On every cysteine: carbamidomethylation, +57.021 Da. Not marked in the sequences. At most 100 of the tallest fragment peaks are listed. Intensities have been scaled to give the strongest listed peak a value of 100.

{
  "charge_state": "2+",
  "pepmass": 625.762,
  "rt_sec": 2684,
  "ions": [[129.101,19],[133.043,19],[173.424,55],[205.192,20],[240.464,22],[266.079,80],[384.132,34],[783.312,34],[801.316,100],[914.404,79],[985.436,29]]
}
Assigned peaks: 266.08 (y2 +CS) | 384.13 (b3 +DMH) | 801.32 (b7) | 914.40 (b8 +L) | 985.44 (b9 +A) | 783.31 (b7-18) | 133.04 (Imm-C(cam))
Peptide call: DMHSTTQLACS (90%)
Elemental formula: C48H79N15O20S2; Theoretical neutral mass: 1249.5067 Da; Matched intensity: 76%; Bonds covered: 4 of 10; Source protein: Isoform 3 of U1 small nuclear ribonucleoprotein 70 kDa (SNRNP70, P08621-3); Measured neutral mass: 1249.509 Da

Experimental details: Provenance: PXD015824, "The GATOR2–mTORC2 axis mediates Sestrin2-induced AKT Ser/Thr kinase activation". Biological source: Homo sapiens. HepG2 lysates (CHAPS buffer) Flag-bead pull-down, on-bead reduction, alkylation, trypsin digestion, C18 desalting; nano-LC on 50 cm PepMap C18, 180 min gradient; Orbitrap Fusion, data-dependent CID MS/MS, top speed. Sample details: strain: HepG2; material: cell lysate; extract: anti-Flag pull-down; time: 24 h after adenovirus. Peptides were generated by digestion with trypsin. For these measurements the instrument was Orbitrap Fusion and fragmentation was done by HCD.